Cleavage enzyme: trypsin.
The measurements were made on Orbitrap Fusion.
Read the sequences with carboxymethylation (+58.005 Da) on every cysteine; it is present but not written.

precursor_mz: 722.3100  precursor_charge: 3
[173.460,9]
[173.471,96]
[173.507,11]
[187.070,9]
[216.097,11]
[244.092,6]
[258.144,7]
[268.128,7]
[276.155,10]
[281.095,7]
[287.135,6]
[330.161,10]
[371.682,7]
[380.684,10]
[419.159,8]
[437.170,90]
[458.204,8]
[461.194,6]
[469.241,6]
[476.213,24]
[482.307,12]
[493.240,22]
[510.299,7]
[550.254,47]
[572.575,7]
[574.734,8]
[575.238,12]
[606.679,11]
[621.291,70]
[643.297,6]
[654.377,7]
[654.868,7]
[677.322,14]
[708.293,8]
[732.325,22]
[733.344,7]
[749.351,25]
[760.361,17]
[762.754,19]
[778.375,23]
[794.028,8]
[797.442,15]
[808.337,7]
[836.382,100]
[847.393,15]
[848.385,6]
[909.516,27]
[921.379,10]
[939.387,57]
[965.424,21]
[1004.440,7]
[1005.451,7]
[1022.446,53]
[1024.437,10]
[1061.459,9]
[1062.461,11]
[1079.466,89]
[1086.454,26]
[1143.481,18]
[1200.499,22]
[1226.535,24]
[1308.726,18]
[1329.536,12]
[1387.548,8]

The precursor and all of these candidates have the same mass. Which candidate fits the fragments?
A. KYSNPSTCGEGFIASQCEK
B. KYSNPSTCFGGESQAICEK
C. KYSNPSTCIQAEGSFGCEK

Pick B, KYSNPSTCFGGESQAICEK. Matched b and y ions stand at 10 for A, 20 for B and 9 for C.

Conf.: very high, 99%
Interpreted peaks: [(276.155, "y2"), (437.170, "y3"), (550.254, "y4"), (621.291, "y5"), (749.351, "y6"), (836.382, "y7"), (965.424, "y8"), (1022.446, "y9"), (1079.466, "y10"), (1226.535, "y11"), (1387.548, "y12"), (493.240, "b4"), (677.322, "b6"), (778.375, "b7"), (939.387, "b8"), (1086.454, "b9"), (1143.481, "b10"), (1200.499, "b11"), (1329.536, "b12"), (808.337, "b15²⁺"), (258.144, "y2-H2O"), (419.159, "y3-H2O"), (732.325, "y6-NH3"), (1004.440, "y9-H2O"), (1061.459, "y10-H2O"), (476.213, "b4-NH3"), (287.135, "b5-NH3²⁺"), (330.161, "b6-H2O²⁺"), (760.361, "b7-H2O"), (380.684, "b7-H2O²⁺"), (921.379, "b8-H2O"), (461.194, "b8-H2O²⁺"), (187.070, "internal-GE"), (216.097, "internal-SQ"), (244.092, "internal-GGE"), (1005.451, "y9-H2O 13C"), (1062.461, "y10-H2O 13C")]